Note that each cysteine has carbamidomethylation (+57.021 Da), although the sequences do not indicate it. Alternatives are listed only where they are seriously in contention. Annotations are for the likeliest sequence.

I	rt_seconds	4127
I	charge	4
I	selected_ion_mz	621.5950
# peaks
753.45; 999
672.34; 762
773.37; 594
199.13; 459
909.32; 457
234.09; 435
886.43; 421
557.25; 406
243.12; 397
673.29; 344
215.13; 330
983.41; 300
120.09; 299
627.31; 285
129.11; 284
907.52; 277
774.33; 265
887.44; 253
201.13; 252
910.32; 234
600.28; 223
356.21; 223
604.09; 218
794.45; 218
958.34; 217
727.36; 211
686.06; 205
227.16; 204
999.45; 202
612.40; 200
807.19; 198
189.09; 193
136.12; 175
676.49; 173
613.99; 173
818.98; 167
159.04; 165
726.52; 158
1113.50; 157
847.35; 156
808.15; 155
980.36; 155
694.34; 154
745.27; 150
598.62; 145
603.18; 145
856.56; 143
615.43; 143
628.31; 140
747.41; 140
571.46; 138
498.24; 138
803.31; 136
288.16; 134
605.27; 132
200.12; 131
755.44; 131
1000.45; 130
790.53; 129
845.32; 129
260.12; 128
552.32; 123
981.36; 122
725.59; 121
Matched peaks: {"y2": 288.16, "y3^2": 201.13, "y5": 627.31, "y6": 755.44, "y8": 983.41, "y9^2": 557.25, "y14^2": 807.19, "y20^3": 753.45, "b2": 227.16, "b4^2": 215.13, "a2": 199.13, "y5 isotope": 628.31}
Leading candidate: LISDNKTVCGLAVEDIKPELLR [almost certain]
PTMs: only the fixed ones | Error: +1.8 ppm | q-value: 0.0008 | Protein: Enoyl reductase (ER) domain-containing protein (A0A913XHW3) | Location: 306-327 | Organism: Exaiptasia diaphana | Order taken from the database: S3-D4, N5-V8, C9-V13, D15-I16, P18-E19, L21-R22

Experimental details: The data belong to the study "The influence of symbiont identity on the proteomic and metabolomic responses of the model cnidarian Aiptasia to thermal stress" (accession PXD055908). Species of origin: Exaiptasia diaphana. Sample details: material: host tissue fraction (symbionts removed). enzyme=trypsin. Fragment spectra were generated by HCD and measured on Orbitrap Fusion Lumos. The fragment scans are low resolution (about ±0.5 m/z).